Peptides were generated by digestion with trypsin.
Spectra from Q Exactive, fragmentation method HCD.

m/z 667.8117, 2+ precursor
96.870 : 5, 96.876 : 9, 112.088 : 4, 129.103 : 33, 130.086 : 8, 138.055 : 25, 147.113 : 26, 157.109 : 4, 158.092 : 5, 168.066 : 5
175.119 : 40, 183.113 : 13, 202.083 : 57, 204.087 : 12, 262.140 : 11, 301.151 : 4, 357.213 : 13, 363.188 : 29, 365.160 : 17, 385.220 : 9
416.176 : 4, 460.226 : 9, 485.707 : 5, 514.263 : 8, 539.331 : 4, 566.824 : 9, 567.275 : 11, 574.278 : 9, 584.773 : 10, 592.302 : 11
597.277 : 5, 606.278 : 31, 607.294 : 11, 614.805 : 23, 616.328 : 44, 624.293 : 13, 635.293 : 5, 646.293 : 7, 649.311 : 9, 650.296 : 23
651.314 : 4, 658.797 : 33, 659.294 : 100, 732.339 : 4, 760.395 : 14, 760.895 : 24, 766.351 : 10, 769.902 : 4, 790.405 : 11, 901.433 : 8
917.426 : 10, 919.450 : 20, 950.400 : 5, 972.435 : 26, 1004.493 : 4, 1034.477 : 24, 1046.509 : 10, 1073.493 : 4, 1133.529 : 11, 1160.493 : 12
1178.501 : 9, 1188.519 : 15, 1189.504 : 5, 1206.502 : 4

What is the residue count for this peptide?
Peptide length = 12 residues.

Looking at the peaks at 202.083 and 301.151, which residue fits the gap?
The gap amounts to 99.068; the matching residue is valine (V) at residue mass 99.068.

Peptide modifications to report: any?
No modification to report.

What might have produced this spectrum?
SNVDEGRVDTDK - 99%

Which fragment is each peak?
immonium R-NH3 at 112.09, y1-H2O at 129.10, y1-NH3 at 130.09, y1 at 147.11, b2 at 202.08, y2 at 262.14, b3 at 301.15, y3 at 363.19, b4 at 416.18, y8 2+ at 460.23, y10 2+ at 567.28, y11 2+ at 624.29, precursor-NH3 2+ at 659.29, y7 at 790.41, y8-H2O at 901.43, y8 at 919.45, b9 at 972.44, y9 at 1034.48, b10 at 1073.49, y10 at 1133.53, b11 at 1188.52

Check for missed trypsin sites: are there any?
Yes: after R7 (1 in all).

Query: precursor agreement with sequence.
The calculated value is m/z 667.8128, and the resulting error is -1.6 ppm.

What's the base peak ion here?
m/z 659.294 is assigned as precursor-NH3 2+, that is, the whole peptide after loss of ammonia.

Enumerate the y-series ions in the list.
y1, y2, y3, y7, y8, y9, y10 and y11.